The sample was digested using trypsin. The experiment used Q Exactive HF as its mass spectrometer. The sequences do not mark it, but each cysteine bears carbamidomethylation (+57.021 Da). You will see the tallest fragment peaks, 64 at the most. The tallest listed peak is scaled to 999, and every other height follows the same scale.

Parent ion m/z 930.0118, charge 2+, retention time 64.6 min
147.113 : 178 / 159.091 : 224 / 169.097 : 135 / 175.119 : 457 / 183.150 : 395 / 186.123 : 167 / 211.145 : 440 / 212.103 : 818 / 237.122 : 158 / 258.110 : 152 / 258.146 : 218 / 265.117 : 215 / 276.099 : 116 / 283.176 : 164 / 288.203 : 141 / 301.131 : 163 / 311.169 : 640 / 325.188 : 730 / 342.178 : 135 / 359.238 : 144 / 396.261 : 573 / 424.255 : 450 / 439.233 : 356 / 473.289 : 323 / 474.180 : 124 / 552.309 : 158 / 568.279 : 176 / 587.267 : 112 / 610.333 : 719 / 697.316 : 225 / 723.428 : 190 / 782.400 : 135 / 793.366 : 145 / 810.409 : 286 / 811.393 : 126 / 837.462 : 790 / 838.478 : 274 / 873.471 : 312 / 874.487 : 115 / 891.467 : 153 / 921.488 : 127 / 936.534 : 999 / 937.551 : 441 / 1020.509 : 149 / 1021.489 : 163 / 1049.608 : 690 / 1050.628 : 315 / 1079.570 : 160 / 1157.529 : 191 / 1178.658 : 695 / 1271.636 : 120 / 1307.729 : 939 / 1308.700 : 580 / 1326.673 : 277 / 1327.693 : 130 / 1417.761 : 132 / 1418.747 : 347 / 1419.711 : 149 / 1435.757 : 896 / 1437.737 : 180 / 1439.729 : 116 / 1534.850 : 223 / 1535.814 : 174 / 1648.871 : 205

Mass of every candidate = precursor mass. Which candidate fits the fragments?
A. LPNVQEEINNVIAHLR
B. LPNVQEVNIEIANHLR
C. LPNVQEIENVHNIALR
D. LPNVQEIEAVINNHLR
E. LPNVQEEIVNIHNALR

Choice E (LPNVQEEIVNIHNALR). Matched b and y ions by option: 15 for A, 14 for B, 15 for C, 13 for D and 20 for E.

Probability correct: 99%
Peaks accounted for: y1+ 175.119, a2+ 183.150, b2+ 211.145, internal-PN 212.103, internal-QE 258.110, y2+ 288.203, internal-PNV 311.169, b3+ 325.188, internal-NVQ 342.178, y3+ 359.238, a4+ 396.261, b4+ 424.255, y4+ 473.289, b5+ 552.309, y5+ 610.333, internal-PNVQEE 697.316, y6+ 723.428, a7+ 782.400, b7-NH3+ 793.366, b7+ 810.409, y7+ 837.462, y15++ 873.471, prec-NH3++ 921.488, y8+ 936.534, y9+ 1049.608, y10+ 1178.658, y11+ 1307.729, y12-H2O+ 1417.761, y12-NH3+ 1418.747, y12+ 1435.757, y13+ 1534.850, y14+ 1648.871